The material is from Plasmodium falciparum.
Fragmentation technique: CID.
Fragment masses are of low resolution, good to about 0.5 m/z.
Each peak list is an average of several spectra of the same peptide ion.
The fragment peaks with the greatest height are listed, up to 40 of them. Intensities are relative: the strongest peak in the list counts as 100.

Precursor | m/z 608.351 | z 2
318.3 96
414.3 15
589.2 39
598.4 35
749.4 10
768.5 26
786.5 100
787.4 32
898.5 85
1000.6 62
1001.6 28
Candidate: NTTLIELLGNK, good
Theoretical neutral mass: 1214.6871 Da | Bond coverage: 3 of 10
Matched peaks: [(318.3, "y3"), (414.3, "y4-17"), (768.5, "b7-17 or y7-18"), (786.5, "y7"), (787.4, "y7 iso1"), (898.5, "b8"), (1000.6, "y9"), (1001.6, "y9 iso1")]